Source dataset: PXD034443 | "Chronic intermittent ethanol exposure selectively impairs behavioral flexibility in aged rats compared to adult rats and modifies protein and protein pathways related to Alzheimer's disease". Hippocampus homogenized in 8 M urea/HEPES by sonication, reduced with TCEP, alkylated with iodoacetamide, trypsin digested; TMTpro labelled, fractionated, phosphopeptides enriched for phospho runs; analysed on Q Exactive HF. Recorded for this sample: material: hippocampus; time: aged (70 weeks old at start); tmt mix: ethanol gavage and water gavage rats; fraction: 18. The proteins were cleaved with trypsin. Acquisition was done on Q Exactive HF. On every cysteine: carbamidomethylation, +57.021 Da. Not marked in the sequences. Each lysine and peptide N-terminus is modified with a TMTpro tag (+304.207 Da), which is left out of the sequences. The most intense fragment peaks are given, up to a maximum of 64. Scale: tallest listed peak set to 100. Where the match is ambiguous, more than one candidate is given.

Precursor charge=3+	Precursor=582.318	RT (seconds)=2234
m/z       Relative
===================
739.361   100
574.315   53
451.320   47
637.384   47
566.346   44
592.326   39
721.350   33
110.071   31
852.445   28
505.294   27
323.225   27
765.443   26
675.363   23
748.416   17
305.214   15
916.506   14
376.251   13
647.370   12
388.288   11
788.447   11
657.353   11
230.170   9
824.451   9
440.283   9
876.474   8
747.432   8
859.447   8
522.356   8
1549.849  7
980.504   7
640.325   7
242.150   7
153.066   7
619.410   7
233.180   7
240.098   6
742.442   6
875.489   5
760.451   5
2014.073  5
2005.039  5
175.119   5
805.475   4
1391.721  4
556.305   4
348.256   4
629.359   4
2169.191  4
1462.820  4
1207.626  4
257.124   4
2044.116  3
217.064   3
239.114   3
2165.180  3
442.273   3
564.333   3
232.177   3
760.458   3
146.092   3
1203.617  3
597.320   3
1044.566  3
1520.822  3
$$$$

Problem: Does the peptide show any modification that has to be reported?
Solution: Yes; oxidation on M4.

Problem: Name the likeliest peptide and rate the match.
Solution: AESM(ox)LQQADK
Confidence: secure
Could also be: none found

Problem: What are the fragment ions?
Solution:
739.361 b4
574.315 b3-H2O
451.320 y1
637.384 y3
566.346 y2
592.326 b3
721.350 b4-H2O
852.445 b5
505.294 b2
765.443 y4
675.363 b4-CH4SO
748.416 y4-NH3
305.214 whole tag
916.506 b6-CH4SO
376.251 b1
788.447 b5-CH4SO
824.451 a5
876.474 y5-NH3
747.432 y4-H2O
980.504 b6
242.150 internal LQ
875.489 y5-H2O
348.256 a1
257.124 internal QQ
564.333 a3
1044.566 b7-CH4SO

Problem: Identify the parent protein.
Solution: Plastin-3 (Pls3, Q63598), residues 337 to 346.